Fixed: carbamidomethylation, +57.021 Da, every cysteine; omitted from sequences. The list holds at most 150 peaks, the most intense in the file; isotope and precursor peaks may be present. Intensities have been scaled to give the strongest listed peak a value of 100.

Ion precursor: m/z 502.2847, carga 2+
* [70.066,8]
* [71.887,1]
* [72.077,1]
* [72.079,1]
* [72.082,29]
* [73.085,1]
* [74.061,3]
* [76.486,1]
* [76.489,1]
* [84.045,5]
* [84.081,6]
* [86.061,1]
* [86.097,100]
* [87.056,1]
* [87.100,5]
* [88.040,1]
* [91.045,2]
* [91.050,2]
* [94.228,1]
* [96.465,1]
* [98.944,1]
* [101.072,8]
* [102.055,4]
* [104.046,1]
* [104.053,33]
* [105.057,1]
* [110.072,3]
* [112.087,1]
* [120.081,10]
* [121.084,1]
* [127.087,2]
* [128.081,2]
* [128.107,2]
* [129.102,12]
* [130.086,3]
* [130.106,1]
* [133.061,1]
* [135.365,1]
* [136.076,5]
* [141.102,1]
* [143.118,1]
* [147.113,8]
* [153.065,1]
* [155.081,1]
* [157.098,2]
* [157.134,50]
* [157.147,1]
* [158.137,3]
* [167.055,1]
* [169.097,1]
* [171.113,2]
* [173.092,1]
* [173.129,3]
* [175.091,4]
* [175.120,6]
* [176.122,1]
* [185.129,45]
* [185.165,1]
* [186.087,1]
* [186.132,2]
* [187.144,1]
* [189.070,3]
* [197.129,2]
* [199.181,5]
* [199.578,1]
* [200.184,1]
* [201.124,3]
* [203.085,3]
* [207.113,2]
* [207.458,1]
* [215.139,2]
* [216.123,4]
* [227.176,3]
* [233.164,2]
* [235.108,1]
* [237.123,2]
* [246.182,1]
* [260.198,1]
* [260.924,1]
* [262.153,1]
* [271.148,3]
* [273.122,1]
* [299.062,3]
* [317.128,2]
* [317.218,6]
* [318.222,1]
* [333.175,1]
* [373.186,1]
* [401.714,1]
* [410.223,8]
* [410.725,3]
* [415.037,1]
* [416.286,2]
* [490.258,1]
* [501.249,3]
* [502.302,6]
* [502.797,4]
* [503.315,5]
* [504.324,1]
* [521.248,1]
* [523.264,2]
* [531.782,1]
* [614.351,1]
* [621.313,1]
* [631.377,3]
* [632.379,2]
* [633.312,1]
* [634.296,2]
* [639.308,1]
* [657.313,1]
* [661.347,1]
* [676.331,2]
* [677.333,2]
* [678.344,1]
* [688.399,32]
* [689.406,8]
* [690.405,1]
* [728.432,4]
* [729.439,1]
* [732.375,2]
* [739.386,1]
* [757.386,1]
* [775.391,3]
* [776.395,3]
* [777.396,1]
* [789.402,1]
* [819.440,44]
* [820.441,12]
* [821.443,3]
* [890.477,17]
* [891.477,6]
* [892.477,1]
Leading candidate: LAMGQSVGLK
Assignment confidence: 0.99
Formula: C43H78N12O13S
Error: +1.6 ppm
Explained intensity: 73%
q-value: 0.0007
Taxon: Pristionchus pacificus
Neutral mass: 1002.555 Da
Matched peaks:
Imm-V	72.08
Imm-V isotope	73.09
Imm-Q-NH3	84.05
Imm-K-NH3	84.08
Imm-L/I	86.10
Imm-L/I isotope	87.10
Imm-Q	101.07
Imm-M	104.05
Imm-M isotope	105.06
y1-H2O	129.10
y1-NH3	130.09
y1-H2O isotope	130.11
int. GL-CO	143.12
y1	147.11
int. VG	157.10
a2	157.13
a2 isotope	158.14
int. GL	171.11
int. AM-CO	175.09
b2	185.13
int. GQ	186.09
b2 isotope	186.13
int. MG	189.07
int. AM	203.09
y2	260.20
int. MGQ	317.13
y3	317.22
y3 isotope	318.22
b4	373.19
y8-NH3++	401.71
y8++	410.22
y8++ isotope	410.73
y4	416.29
y6-NH3	614.35
y6	631.38
y6 isotope	632.38
y7	688.40
y7 isotope	689.41
y7 2nd isotope	690.41
y8	819.44
y8 isotope	820.44
y8 2nd isotope	821.44
y9	890.48
y9 isotope	891.48
y9 2nd isotope	892.48

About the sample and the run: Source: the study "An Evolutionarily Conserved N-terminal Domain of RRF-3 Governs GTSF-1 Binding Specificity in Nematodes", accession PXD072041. Species in the dataset: Caenorhabditis briggsae and Pristionchus pacificus. Gravid adult lysate immunoprecipitation; short SDS-PAGE run, in-gel trypsin digestion, StageTip desalting; nano-LC C18 94 min gradient on Q Exactive Plus, top 10 data-dependent acquisition, label-free quantification with MaxQuant. Recorded for this sample: material: whole animals (gravid adults); genotype: wild type; treatment: IgG control (rabbit IgG); time: adult; extract: immunoprecipitation. Protein digestion was performed with trypsin. Tandem mass spectra were obtained on Q Exactive Plus by means of HCD fragmentation.